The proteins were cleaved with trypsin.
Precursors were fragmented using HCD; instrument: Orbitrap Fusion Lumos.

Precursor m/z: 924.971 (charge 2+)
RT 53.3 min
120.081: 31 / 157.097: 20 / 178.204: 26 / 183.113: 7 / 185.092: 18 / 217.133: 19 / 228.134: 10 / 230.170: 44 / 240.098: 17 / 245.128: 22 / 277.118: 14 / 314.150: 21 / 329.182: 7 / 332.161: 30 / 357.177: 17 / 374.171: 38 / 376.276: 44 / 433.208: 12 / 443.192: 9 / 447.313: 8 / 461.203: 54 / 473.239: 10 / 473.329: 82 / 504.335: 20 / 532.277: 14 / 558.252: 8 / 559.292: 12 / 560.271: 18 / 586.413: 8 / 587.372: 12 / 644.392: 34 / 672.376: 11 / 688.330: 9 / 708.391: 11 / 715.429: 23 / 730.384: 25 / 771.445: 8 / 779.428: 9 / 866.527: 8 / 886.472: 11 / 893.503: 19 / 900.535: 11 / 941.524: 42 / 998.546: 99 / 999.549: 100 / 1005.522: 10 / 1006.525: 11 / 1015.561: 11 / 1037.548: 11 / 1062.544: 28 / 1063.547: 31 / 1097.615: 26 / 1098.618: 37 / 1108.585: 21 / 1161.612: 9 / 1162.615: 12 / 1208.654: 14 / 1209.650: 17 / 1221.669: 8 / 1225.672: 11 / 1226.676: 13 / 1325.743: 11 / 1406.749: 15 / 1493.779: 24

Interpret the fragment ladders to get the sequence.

In neutral form, the 2+ precursor at m/z 924.971 has a mass of 1847.927 Da.

y ladder, starting at 19.018 for water plus a proton, read from the C-terminus:
y1 376.276: +357.258 = K(+229.16)
y2 504.335: +128.059 = Q
y4 708.391: +204.056 = tentatively G + M(+15.99), order unknown
y5 779.428: +71.037 = A
y7 1005.522: +226.094 = tentatively E + P, order unknown
y8 1062.544: +57.022 = G
y9 1161.612: +99.068 = V
Mass difference, last y ion to MH+: 687.32 = a stretch of undetermined residues

For the b series, read from the N-terminus and start from a proton (1.007):
b2 185.092: +184.085 = tentatively P + S, order unknown
b3 332.161: +147.069 = F
b4 461.203: +129.042 = E
b5 560.271: +99.068 = V
b6 688.330: +128.059 = Q

So far the sequence reads [184.085 Da]FEVQVG[226.094 Da]A[204.056 Da]QK(+229.16), with masses in place of the unread parts.

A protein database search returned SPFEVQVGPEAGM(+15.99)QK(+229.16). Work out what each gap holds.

184.085: SP, 184.085 by calculation
226.094: PE, 226.095 by calculation
204.056: GM(+15.99), 204.057 by calculation
Peptide mass: 1847.929 Da (calculated).

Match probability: 99%
Marked peaks: 376.276 [y1], 504.335 [y2], 708.391 [y4], 779.428 [y5], 1005.522 [y7], 1062.544 [y8], 1161.612 [y9], 185.092 [b2], 332.161 [b3], 461.203 [b4], 560.271 [b5], 688.330 [b6], 587.372 [y3-CH4SO], 644.392 [y4-CH4SO], 715.429 [y5-CH4SO], 941.524 [y7-CH4SO], 998.546 [y8-CH4SO], 1097.615 [y9-CH4SO], 1225.672 [y10-CH4SO], 314.150 [b3-H2O], 443.192 [b4-H2O], 157.097 [a2], 433.208 [a4], 532.277 [a5], 357.177 [internal EVQ], 374.171 [internal PFE], 473.239 [internal PFEV], 120.081 [immonium F], 230.170 [tag ion], 999.549 [y8-CH4SO M+1], 1006.525 [y7 M+1], 1063.547 [y8 M+1], 1162.615 [y9 M+1], 1226.676 [y10-CH4SO M+1]